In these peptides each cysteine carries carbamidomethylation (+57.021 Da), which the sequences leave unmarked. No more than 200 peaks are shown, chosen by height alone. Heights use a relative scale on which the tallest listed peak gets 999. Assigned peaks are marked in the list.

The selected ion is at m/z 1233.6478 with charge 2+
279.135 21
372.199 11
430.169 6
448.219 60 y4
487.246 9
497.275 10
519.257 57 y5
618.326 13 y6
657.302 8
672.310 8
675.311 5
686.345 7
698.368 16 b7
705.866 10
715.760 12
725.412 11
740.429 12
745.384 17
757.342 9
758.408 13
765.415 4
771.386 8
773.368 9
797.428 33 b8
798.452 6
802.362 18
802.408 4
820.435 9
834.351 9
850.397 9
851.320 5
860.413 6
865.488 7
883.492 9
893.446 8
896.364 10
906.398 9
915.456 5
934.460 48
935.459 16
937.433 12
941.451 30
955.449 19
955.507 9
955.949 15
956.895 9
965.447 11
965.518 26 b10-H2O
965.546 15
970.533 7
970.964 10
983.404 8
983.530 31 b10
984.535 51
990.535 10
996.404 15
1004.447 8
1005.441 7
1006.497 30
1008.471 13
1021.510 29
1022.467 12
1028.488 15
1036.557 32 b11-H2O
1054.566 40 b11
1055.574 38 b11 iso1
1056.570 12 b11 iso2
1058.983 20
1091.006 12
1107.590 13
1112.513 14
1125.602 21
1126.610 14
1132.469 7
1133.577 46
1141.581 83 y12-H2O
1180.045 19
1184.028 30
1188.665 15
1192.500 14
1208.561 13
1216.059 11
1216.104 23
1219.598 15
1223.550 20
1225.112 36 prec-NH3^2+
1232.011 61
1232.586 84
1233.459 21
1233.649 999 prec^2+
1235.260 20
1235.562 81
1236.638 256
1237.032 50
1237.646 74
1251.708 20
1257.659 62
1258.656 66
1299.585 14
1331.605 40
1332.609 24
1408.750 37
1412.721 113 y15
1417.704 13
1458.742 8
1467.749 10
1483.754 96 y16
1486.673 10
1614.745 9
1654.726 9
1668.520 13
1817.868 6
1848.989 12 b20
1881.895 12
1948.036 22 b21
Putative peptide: VVDPSSIVSVAPVGGENVAAVAPGM[Oxidation]K
Assignment confidence: probable, 90%
Other candidates: n/a
Mods: oxidation on M25; Calculated mass: 2465.2836 Da; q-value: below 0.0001; Order taken from the database: V1-I7, S9-V10, P12-A20, P23-K26

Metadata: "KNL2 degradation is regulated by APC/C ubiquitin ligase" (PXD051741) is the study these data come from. Sampled organism(s): Arabidopsis thaliana. Conditions of this sample: extract: IgG bead affinity purification, in-gel tryptic digest. Digestion was done with trypsin. These spectra were measured on maXis.